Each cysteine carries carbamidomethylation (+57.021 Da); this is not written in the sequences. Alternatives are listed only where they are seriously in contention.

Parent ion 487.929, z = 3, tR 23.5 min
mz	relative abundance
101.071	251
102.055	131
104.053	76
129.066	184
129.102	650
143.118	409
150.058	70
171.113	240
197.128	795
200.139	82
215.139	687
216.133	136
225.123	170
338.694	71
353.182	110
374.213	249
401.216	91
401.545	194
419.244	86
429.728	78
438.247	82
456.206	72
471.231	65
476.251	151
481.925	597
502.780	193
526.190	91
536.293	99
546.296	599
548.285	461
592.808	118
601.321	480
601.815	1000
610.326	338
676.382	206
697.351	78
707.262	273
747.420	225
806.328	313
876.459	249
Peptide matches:
#1 EIQSKEAKERLM, 99%
Chemical formula: C61H108N18O21S
Calculated monoisotopic mass: 1460.7657 Da
Bonds covered: 9 of 11
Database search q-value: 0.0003
Taxon: Homo sapiens
Termini: one end was not made by the enzyme
Residues the ladder does not order: E1-I2, R10-L11
Marked peaks: imm(Q) at 101.071; a1 at 102.055; imm(M) at 104.053; y1 at 150.058; AK internal at 200.139; a2 at 215.139; SK internal at 216.133; b2-H2O at 225.123; y5²⁺ at 338.694; b3-H2O at 353.182; y6²⁺ at 374.213; y3 at 419.244; y7-H2O²⁺ at 429.728; parent-H2O³⁺ at 481.925; y8²⁺ at 502.780; y9²⁺ at 546.296; y4 at 548.285; y10-H2O²⁺ at 601.321; y10-NH3²⁺ at 601.815; y10²⁺ at 610.326; y5 at 676.382; b6-H2O at 697.351; y6 at 747.420; y7 at 876.459

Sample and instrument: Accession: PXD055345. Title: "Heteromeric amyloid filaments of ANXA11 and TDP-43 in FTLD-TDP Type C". The sample was taken from Homo sapiens. Sample conditions: material: prefrontal cortex, sarkosyl-insoluble filament extract; clinical group: FTLD-TDP type C; extract: sarkosyl-insoluble, chymotrypsin digest; fraction: 1. Protease for the digest: chymotrypsin. MS2 spectra: HCD, acquired on Q Exactive Plus.